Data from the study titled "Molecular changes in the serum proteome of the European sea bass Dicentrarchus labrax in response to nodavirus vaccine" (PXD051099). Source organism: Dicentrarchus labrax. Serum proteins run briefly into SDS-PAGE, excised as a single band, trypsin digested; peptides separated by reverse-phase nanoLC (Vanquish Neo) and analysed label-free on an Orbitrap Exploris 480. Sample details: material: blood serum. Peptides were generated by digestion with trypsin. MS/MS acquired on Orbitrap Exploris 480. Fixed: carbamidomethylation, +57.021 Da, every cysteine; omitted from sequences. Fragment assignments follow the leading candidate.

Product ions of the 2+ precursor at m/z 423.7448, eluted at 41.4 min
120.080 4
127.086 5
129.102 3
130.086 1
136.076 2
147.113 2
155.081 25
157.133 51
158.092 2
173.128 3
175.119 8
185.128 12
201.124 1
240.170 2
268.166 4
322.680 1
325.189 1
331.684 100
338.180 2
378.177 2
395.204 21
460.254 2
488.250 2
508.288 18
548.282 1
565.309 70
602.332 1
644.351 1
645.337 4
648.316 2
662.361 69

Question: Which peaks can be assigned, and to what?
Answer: y6++ 331.684, y5+ 565.309, y6+ 662.361, a2+ 157.133, int. PG 155.081, y3+ 395.204, y4+ 508.288, b2+ 185.128, y1+ 175.119, int. PG-CO 127.086, y6-NH3+ 645.337, int. LPG 268.166, y2+ 338.180, y3-NH3+ 378.177, imm. Y 136.076, y1-NH3+ 158.092, int. PGIGY 488.250, int. PGIG 325.189, y5-NH3+ 548.282

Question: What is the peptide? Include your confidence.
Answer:
1. ALPGIGYR - 99%

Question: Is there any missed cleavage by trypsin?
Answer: None.

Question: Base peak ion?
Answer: m/z 331.684 is y6++: the last 6 residues (PGIGYR), charge 2+.

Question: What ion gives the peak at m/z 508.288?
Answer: m/z 508.288 is y4+: the last 4 residues (IGYR), charge 1+.